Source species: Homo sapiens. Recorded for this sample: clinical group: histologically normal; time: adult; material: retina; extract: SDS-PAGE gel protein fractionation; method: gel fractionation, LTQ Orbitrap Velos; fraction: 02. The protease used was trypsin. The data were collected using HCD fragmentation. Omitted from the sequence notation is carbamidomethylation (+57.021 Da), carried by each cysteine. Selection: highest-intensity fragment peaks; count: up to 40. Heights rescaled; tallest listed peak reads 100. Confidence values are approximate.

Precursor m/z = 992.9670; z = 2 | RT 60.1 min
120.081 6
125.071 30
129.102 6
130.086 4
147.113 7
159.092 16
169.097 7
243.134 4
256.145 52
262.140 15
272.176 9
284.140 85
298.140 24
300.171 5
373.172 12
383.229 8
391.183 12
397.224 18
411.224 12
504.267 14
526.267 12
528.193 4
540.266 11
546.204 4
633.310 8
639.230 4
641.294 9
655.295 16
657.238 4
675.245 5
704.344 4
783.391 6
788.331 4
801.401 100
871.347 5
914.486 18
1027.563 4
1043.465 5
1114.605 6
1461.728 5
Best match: PWLEDDDSLLPAEIEDK [confident, 99%]
Chemical formula: C88H133N19O33 | Calculated mass: 1983.9313 Da | Bond coverage: 14 of 16 | Neutral mass: 1983.919 Da | Order not shown by the fragments: P1-W2
Ions assigned: 129.10: y1-18 | 130.09: y1-17 | 147.11: y1 | 159.09: imm W | 169.10: internal PA | 243.13: internal LE | 256.15: a2 | 262.14: y2 | 272.18: internal WL-28 | 284.14: b2 | 298.14: internal PAE | 300.17: internal WL | 373.17: y3-18 | 391.18: y3 | 397.22: b3 | 411.22: internal LPAE | 504.27: y4 | 526.27: b4 | 540.27: internal PAEIE | 633.31: y5 | 641.29: b5 | 655.30: internal PAEIED | 704.34: y6 | 783.39: y7-18 | 801.40: y7 | 871.35: b7 | 914.49: y8 | 1027.56: y9 | 1114.61: y10